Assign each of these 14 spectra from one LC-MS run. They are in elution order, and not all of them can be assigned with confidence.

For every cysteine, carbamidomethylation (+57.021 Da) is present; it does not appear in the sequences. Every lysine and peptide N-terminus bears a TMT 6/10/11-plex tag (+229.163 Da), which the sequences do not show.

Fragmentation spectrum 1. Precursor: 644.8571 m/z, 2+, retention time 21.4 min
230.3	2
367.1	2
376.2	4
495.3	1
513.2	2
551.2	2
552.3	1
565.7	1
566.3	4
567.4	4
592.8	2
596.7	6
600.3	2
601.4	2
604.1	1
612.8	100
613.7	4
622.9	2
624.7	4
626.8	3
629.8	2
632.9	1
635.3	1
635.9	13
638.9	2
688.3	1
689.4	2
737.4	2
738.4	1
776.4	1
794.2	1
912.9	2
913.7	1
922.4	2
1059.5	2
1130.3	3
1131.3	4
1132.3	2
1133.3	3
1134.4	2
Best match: HQAAM(ox)EK (highly likely, 90%)
Monoisotopic mass: 1287.7011 Da | Precursor error: -1.1 ppm | Protein: Serine/threonine-protein kinase TAO1 (Taok1, Q5F2E8) | Position in protein: 518-524 | Order not shown by the fragments: Q2-A3, A4-E6
What each peak is: 635.9 (precursor-H2O²⁺) | 376.2 (y(1)) | 566.3 (b(3)) | 367.1 (b(1))

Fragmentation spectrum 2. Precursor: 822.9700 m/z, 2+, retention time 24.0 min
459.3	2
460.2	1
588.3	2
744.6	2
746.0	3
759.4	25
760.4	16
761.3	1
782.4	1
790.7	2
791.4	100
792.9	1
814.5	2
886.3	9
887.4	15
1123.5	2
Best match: KGDPHEM(ox)K (about even, 60%)
What each peak is: 759.4 (b(3)) | 760.4 (b(3) M+1) | 886.3 (y(5))

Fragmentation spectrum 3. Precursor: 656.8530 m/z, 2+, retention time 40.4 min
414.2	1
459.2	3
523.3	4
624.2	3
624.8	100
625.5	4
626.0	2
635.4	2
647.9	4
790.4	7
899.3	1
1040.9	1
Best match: ALCTDM(ox)K (highly likely, 90%)
Monoisotopic mass: 1311.6932 Da | Precursor error: -1.4 ppm | Protein: Arf-GAP with GTPase, ANK repeat and PH domain-containing protein 2 (Agap2, Q3UHD9) | Position in protein: 528-534 | Order not shown by the fragments: A1-L2, C3-D5, M6-K7
What each peak is: 790.4 (b(5)) | 523.3 (y(2)) | 647.9 (precursor-H2O²⁺) | 414.2 (b(2))

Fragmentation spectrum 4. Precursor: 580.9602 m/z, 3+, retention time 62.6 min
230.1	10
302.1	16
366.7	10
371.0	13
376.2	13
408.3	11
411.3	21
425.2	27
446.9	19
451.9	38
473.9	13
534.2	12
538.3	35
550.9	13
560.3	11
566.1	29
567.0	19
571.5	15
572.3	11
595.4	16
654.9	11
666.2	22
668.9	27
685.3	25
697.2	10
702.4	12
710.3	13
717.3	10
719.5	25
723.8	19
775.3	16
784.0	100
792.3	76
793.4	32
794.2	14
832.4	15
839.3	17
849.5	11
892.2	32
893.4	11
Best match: CRGVFPENFTER (almost certain, 99%)
Monoisotopic mass: 1739.8616 Da | Precursor error: -1.6 ppm | Protein: Myc box-dependent-interacting protein 1 (Bin1, O08539) | Position in protein: 575-586 | Order not shown by the fragments: C1-G3
What each peak is: 784.0 (b(11)²⁺) | 538.3 (b(7)²⁺) | 892.2 (y(7)) | 425.2 (b(5)²⁺) | 668.9 (b(9)²⁺) | 685.3 (b(4)-NH3) | 719.5 (b(10)²⁺) | 666.2 (y(5)) | 446.9 (y(7)²⁺) | 595.4 (b(8)²⁺) | 302.1 (b(3)²⁺) | 832.4 (b(5)-NH3) | 473.9 (b(6)²⁺) | 702.4 (b(4)) | 534.2 (y(4)-H2O) | 849.5 (b(5))

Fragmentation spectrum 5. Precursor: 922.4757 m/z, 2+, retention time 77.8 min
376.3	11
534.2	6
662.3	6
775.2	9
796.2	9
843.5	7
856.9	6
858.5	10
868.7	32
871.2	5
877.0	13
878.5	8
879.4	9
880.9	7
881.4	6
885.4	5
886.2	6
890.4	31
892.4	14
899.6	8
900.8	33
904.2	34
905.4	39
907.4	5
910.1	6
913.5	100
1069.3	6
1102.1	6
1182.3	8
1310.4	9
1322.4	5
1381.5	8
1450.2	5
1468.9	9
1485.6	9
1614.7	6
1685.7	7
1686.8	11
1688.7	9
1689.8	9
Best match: EYNCLCLQASK (almost certain, 99%)
Monoisotopic mass: 1842.9374 Da | Precursor error: -0.3 ppm | Protein: Nesprin-1 (Syne1, Q6ZWR6) | Position in protein: 3044-3054 | Order not shown by the fragments: N3-C4, L5-C6
What each peak is: 913.5 (precursor-H2O²⁺) | 892.4 (b(5)-NH3) | 376.3 (y(1)) | 1310.4 (b(8)) | 796.2 (b(4)) | 1485.6 (y(10)) | 775.2 (y(5)) | 1182.3 (b(7)) | 1381.5 (b(9)) | 1069.3 (b(6)) | 534.2 (y(3)) | 662.3 (y(4)) | 881.4 (a(5)) | 1322.4 (y(9))

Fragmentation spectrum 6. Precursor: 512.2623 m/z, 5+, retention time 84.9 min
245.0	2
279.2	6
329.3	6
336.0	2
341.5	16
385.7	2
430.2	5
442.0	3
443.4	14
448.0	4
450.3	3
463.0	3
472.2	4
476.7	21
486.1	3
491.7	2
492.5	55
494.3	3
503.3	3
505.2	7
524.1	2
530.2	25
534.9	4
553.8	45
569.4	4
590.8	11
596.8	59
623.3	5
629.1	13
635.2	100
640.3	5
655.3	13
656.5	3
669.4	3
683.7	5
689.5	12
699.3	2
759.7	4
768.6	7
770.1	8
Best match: VYYDEAIHSIDWHHEGK (almost certain, 99%)
Monoisotopic mass: 2556.2803 Da | Precursor error: -2.0 ppm | Protein: Syntaxin-binding protein 5-like (Stxbp5l, Q5DQR4) | Position in protein: 246-262 | Order not shown by the fragments: I7-H8, S9-D11, W12-K17
What each peak is: 635.2 (y(14)³⁺) | 596.8 (y(13)³⁺) | 492.5 (y(10)³⁺ or b(2)) | 553.8 (y(12)³⁺) | 530.2 (y(11)³⁺) | 629.1 (y(14)-H2O³⁺) | 655.3 (b(3)) | 689.5 (y(15)³⁺) | 590.8 (y(13)-H2O³⁺) | 768.6 (b(11)²⁺) | 329.3 (b(1)) | 656.5 (b(3) M+1) | 669.4 (y(9)²⁺)

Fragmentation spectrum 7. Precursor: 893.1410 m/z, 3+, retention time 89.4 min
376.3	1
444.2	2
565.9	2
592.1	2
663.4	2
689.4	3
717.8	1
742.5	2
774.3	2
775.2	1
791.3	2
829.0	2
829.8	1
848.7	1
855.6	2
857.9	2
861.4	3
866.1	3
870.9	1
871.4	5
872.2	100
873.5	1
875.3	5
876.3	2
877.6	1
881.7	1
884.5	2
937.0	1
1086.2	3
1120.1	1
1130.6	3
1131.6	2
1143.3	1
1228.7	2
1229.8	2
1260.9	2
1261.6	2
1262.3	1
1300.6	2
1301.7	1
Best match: VDLM(ox)TSERAEGIPELQASEK (highly likely, 90%)
Monoisotopic mass: 2676.4046 Da | Precursor error: -1.3 ppm | Protein: G protein-regulated inducer of neurite outgrowth 1 (Gprin1, Q3UNH4) | Position in protein: 523-542 | Order not shown by the fragments: V1-D2, L3-E10, G11-I12, P13-K20
What each peak is: 1130.6 (y(8)) | 689.4 (b(10)²⁺) | 884.5 (y(14)-H2O²⁺) | 444.2 (b(2)) | 1131.6 (y(8) M+1)

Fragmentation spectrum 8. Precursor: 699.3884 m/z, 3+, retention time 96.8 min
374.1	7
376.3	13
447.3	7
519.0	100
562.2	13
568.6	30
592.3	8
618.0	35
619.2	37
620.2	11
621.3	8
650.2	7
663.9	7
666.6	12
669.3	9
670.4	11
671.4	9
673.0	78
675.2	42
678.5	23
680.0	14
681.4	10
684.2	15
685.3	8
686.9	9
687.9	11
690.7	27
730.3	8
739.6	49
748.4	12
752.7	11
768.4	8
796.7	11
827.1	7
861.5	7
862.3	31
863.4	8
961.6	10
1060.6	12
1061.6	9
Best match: RQFIFDVVNEGGEK (almost certain, 99%)
Monoisotopic mass: 2095.1468 Da | Precursor error: -1.6 ppm | Protein: Ryanodine receptor 2 (Ryr2, E9Q401) | Position in protein: 4169-4182 | Order not shown by the fragments: R1-D6
What each peak is: 519.0 (b(6)²⁺) | 739.6 (b(10)²⁺) | 675.2 (b(9)²⁺) | 619.2 (y(4)) | 618.0 (b(8)²⁺) | 862.3 (y(6)) | 568.6 (b(7)²⁺) | 376.3 (y(1)) | 562.2 (y(3)) | 748.4 (y(5)) | 1060.6 (y(8)) | 796.7 (b(12)²⁺) | 620.2 (y(4) M+1) | 961.6 (y(7)) | 1061.6 (y(8) M+1) | 768.4 (b(11)²⁺) | 863.4 (y(6) M+1)

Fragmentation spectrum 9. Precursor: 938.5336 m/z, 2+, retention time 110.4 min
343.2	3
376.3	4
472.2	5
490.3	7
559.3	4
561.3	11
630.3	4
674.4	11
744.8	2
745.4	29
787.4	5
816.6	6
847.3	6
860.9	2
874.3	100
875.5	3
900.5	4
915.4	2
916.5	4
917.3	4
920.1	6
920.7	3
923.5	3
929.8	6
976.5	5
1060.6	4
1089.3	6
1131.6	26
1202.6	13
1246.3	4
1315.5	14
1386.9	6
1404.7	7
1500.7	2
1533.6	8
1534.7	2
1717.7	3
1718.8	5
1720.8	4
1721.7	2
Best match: IESADACLILANK (almost certain, 99%)
Monoisotopic mass: 1875.0541 Da | Precursor error: -0.8 ppm | Protein: Calcium-activated potassium channel subunit alpha-1 (Kcnma1, Q08460) | Position in protein: 481-493 | Order not shown by the fragments: none
What each peak is: 745.4 (b(5)) | 1131.6 (y(8)) | 1315.5 (b(10)) | 1202.6 (b(9)) | 674.4 (y(4)) | 561.3 (y(3)) | 1533.6 (y(12)) | 1404.7 (y(11)) | 490.3 (y(2)) | 816.6 (b(6)) | 787.4 (y(5)) | 472.2 (b(2)) | 976.5 (b(7)) | 1060.6 (y(7)) | 630.3 (b(4)) | 559.3 (b(3)) | 900.5 (y(6)) | 376.3 (y(1)) | 343.2 (b(1)) | 1500.7 (b(12)) | 1534.7 (y(12) M+1)

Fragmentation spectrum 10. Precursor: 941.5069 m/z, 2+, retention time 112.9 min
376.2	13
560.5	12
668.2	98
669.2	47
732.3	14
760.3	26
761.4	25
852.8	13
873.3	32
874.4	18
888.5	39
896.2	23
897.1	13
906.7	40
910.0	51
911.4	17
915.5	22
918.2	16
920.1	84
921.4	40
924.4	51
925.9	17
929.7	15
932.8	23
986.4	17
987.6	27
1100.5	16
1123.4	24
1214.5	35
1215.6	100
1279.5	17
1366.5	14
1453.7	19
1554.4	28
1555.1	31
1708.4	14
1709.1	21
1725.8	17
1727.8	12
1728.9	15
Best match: VTSSGVLLLDNYTDR (highly likely, 90%)
Monoisotopic mass: 1881.0046 Da | Precursor error: -2.9 ppm | Protein: Phosphodiesterase (Pde4b, B1AWC9) | Position in protein: 538-552 | Order not shown by the fragments: V1-V6, L9-D10, N11-R15
What each peak is: 668.2 (y(5)) | 669.2 (y(5) M+1) | 1214.5 (b(10)) | 873.3 (b(7)) | 760.3 (b(6)) | 896.2 (y(7)) | 874.4 (b(7) M+1) | 986.4 (b(8)) | 732.3 (a(6)) | 897.1 (y(7) M+1)

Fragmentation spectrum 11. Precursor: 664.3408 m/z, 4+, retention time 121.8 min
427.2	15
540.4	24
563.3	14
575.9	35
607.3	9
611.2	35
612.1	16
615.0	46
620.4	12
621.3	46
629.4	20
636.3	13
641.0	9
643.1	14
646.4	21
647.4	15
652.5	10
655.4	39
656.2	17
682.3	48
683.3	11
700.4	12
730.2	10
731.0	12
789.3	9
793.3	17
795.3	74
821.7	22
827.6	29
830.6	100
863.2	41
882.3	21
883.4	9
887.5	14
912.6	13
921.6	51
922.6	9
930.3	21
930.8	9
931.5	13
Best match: LSFTDHPTAEMEAISLAALHDR (almost certain, 99%)
Monoisotopic mass: 2653.3373 Da | Precursor error: -1.2 ppm | Protein: Phosphoribosylformylglycinamidine synthase (Pfas, Q5SUR0) | Position in protein: 127-148 | Order not shown by the fragments: L1-D5, P7-M11, E12-A13, H20-R22
What each peak is: 830.6 (b(13)²⁺) | 795.3 (y(7)) | 682.3 (y(6)) | 621.3 (y(17)³⁺) | 863.2 (y(16)²⁺) | 611.2 (y(5)) | 575.9 (y(16)³⁺) | 540.4 (y(4)) | 882.3 (y(8)) | 930.3 (b(6) or b(15)²⁺) | 793.3 (b(5)) | 612.1 (y(5) M+1) | 427.2 (y(3)) | 683.3 (y(6) M+1) | 730.2 (b(11)²⁺) | 883.4 (y(8) M+1)

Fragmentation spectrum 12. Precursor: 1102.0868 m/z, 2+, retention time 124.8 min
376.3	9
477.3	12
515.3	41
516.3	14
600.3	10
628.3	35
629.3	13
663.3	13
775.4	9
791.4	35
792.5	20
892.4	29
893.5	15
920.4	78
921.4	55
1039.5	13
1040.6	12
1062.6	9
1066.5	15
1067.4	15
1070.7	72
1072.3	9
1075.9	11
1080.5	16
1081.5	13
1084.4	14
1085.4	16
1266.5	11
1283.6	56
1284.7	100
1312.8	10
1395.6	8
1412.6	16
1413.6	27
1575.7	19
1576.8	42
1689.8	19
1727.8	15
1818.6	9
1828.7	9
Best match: GVEIYEPFFTQGETK (almost certain, 99%)
Monoisotopic mass: 2202.1614 Da | Precursor error: -1.1 ppm | Protein: MAM domain-containing glycosylphosphatidylinositol anchor protein 2 (Mdga2, P60755) | Position in protein: 185-199 | Order not shown by the fragments: G1-E3, Y5-E6, P7-F8, T10-Q11, G12-E13
What each peak is: 920.4 (b(6)) | 1283.6 (y(9)) | 921.4 (b(6) M+1) | 515.3 (b(3)) | 791.4 (y(5) or b(5)) | 628.3 (b(4)) | 892.4 (y(6)) | 1575.7 (y(11)) | 1412.6 (y(10) or b(10)) | 893.5 (y(6) M+1) | 516.3 (b(3) M+1) | 663.3 (y(4)) | 1039.5 (y(7)) | 629.3 (b(4) M+1) | 477.3 (y(2)) | 1266.5 (y(9)-NH3) | 600.3 (a(4)) | 376.3 (y(1)) | 1395.6 (y(10)-NH3)

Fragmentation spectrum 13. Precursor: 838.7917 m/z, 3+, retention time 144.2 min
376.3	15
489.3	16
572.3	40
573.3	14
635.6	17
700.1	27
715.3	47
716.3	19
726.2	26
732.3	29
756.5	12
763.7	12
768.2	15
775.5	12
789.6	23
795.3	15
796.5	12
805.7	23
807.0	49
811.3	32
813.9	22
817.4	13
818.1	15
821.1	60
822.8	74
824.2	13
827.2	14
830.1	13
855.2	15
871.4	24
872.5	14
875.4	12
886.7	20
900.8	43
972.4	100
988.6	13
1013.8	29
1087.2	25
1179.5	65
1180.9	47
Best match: LNDALDRLEEQLCPELK (almost certain, 99%)
Monoisotopic mass: 2513.3565 Da | Precursor error: -1.3 ppm | Protein: Microtubule-actin crosslinking factor 1 (Macf1, F6YKN8) | Position in protein: 155-171 | Order not shown by the fragments: L1-D3, A4-L5, R7-E9, P14-E15
What each peak is: 972.4 (y(14)²⁺) | 822.8 (y(11)²⁺) | 715.3 (y(4)) | 900.8 (b(13)²⁺) | 572.3 (b(3)) | 811.3 (b(12)-H2O²⁺) | 1013.8 (b(15)²⁺) | 700.1 (b(10)²⁺) | 871.4 (b(6)) | 716.3 (y(4) M+1) | 635.6 (b(9)²⁺) | 489.3 (y(2)) | 376.3 (y(1)) | 872.5 (b(6) M+1) | 573.3 (b(3) M+1) | 988.6 (y(6)) | 875.4 (y(5)) | 756.5 (b(5))

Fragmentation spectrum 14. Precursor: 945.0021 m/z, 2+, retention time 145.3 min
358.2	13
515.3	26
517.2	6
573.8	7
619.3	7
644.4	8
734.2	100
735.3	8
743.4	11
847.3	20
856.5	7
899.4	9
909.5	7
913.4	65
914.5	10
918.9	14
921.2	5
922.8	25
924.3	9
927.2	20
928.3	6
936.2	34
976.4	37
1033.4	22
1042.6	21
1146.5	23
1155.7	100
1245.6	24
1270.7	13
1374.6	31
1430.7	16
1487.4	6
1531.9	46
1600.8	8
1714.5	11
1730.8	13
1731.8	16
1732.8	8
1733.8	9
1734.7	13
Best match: QTCDIEGLVELLNR (almost certain, 99%)
Monoisotopic mass: 1887.9927 Da | Precursor error: -1.6 ppm | Protein: Regulator of G-protein signaling 14 (Rgs14, P97492) | Position in protein: 496-509 | Order not shown by the fragments: N13-R14
What each peak is: 734.2 (b(4)) | 1155.7 (y(10)) | 913.4 (y(8)) | 1531.9 (y(13)) | 976.4 (b(6)) | 936.2 (precursor-H2O²⁺) | 1374.6 (b(10)) | 515.3 (y(4)) | 1245.6 (b(9)) | 1146.5 (b(8)) | 1033.4 (b(7)) | 1042.6 (y(9)) | 847.3 (b(5)) | 1430.7 (y(12)) | 358.2 (b(1)) | 1270.7 (y(11)) | 743.4 (y(6)) | 914.5 (y(8) M+1) | 644.4 (y(5)) | 1600.8 (b(12)) | 735.3 (b(4) M+1) | 856.5 (y(7)) | 619.3 (b(3))

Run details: The sample was prepared from Mus musculus. The study asks how loss of the kinases NDR1 and NDR2 in neurons affects brain proteostasis, endocytosis and autophagy. Hippocampi from five neuron-specific Ndr1/2 double knockout mice and five control littermates at postnatal day 20 were TMT 10-plex labelled and analysed for total proteome and phosphoproteome. Only two runs are deposited: one high-pH fraction of the total proteome acquired with two fragmentation methods. Experimental condition: strain: C57BL/6J background; material: hippocampus; time: postnatal day 20; extract: total proteome (phospho-enrichment flow-through), high-pH reversed-phase fraction; tmt mix: 5 control and 5 Ndr1/2 double knockout hippocampi; fraction: high-pH fraction 4. Digestion was done with trypsin. The measurements used Orbitrap Eclipse as the mass spectrometer and CID for fragmentation. Expect fragment mass errors of up to 0.5 m/z.